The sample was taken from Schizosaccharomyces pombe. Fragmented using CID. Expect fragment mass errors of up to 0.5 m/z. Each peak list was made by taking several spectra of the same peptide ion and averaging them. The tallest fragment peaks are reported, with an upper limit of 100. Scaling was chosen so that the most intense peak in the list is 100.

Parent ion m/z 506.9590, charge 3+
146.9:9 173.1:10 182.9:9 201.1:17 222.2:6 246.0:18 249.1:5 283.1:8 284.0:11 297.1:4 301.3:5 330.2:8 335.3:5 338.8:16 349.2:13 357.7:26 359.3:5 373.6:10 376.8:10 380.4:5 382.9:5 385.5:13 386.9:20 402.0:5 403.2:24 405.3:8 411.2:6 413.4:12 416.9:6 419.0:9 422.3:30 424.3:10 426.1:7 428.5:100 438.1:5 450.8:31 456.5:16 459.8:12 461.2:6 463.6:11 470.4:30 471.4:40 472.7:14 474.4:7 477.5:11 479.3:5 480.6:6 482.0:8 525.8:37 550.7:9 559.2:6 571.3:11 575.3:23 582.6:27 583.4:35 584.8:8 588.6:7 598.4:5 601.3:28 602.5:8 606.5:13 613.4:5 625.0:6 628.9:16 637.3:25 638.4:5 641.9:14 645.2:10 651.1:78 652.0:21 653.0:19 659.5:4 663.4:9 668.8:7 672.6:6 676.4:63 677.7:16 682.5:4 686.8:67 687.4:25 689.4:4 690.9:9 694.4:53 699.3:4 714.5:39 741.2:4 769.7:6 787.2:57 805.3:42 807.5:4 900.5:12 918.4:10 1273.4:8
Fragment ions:
mz,ion
146.9,y1
173.1,a2
201.1,b2
246.0,y2
338.8,y6++
357.7,b7++
359.3,y3
403.2,y7++
413.4,b8-H2O++
422.3,b8++
459.8,y8++
472.7,b9++
575.3,y5
583.4,b6-H2O
601.3,b6
637.3,b12++
676.4,y6
686.8,b13++
714.5,b7
805.3,y7
918.4,y8
Shortlist:
- ISSLSLLETSELVK - near certain
Formula: C67H119N15O24 | Bonds covered: 8 of 13 | Residues whose order the peaks leave open: I1-S2, S3-L6, S10-E11